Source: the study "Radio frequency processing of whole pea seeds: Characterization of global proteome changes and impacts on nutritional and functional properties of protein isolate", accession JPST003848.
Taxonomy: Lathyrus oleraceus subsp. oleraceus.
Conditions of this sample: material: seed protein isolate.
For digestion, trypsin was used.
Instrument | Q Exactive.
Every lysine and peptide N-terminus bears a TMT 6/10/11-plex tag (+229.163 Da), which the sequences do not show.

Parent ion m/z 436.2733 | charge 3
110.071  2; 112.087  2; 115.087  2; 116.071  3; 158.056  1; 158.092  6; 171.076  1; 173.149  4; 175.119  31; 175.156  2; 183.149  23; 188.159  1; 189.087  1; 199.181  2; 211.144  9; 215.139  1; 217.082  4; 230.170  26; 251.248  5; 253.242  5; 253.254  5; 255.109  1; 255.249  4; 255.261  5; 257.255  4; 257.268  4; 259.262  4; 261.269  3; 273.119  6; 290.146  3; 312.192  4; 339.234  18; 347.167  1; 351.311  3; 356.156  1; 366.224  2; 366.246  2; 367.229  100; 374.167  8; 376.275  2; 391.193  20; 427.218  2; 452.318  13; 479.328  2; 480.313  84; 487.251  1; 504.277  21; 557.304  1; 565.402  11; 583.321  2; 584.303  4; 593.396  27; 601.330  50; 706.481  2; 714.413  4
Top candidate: HLLLPITDR (prob. 99%)
Chemical formula: C57[13C]4H104N15[15N]O15
Calculated monoisotopic mass: 1305.7972 Da
Mass error: +0.7 ppm
Explained intensity: 87%
Backbone bonds with an ion: 8 of 8
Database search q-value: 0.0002
Protein match: Universal stress protein (KIW84_043098, A0A9D4XHF0)
Position in protein: 78-86
Neutral mass: 1305.798 Da
Order not fixed by the main ion series: none
Identified fragments: 110.071: imm(H), 112.087: imm(R-NH3), 158.092: y1-NH3, 175.119: y1, 183.149: int LP-CO, 189.087: int TD-CO, 211.144: int LP, 215.139: int IT, 217.082: int TD, 230.170: tag ion, 273.119: y2-NH3, 290.146: y2, 312.192: int PIT, 339.234: a1, 367.229: b1, 374.167: y3-NH3, 391.193: y3, 427.218: int PITD, 452.318: a2, 480.313: b2, 487.251: y4-NH3, 504.277: y4, 565.402: a3, 583.321: y5-H2O, 584.303: y5-NH3, 593.396: b3, 601.330: y5, 706.481: b4, 714.413: y6